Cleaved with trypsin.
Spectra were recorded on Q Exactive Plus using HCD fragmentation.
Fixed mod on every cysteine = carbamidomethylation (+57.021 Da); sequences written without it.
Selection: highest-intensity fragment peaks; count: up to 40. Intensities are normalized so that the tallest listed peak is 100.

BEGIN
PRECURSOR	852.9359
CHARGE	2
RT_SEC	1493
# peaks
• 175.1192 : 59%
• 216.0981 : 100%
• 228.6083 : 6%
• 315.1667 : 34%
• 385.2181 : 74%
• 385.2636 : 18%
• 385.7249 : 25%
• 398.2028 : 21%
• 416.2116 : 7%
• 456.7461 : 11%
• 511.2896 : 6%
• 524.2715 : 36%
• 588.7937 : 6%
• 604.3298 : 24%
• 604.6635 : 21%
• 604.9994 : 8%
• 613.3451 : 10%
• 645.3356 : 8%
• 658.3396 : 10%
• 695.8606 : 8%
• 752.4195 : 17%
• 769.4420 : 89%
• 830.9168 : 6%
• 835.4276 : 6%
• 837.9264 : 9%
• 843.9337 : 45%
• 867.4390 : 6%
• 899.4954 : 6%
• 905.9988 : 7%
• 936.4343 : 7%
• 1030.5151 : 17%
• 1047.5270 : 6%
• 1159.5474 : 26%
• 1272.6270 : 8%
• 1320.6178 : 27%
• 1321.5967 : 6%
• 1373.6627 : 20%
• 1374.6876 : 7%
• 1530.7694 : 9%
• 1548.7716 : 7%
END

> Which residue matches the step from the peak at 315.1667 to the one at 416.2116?
A gap of 101.0449 fits threonine (T), residue mass 101.0477.

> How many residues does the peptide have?
15 residues.

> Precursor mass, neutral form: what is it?
1703.857 Da; that is (m/z − 1.00728) times 2.

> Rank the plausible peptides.
SQVTLEYDGNGRPLR, probability 99%

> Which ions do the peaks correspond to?
y1 175.1192 | y7 769.4420 | y9 1047.5270 | y9²⁺ 524.2715 | y10²⁺ 588.7937 | y11²⁺ 645.3356 | y12²⁺ 695.8606 | b2 216.0981 | b3 315.1667 | b4 416.2116 | b6 658.3396 | b8 936.4343 | b12 1320.6178 | b14 1530.7694 | y7-NH3 752.4195 | y8-NH3 867.4390 | y9-NH3 1030.5151 | y10-NH3 1159.5474 | y11-NH3 1272.6270 | y12-NH3 1373.6627 | b4-H2O 398.2028 | b5-H2O 511.2896 | precursor-H2O²⁺ 843.9337

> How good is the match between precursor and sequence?
m/z (calc) = 852.9368; error = -1.1 ppm.

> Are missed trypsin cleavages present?
It has none.

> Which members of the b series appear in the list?
b2, b3, b4, b6, b8, b12 and b14.

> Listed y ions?
y1, y7, y9, y10, y11 and y12.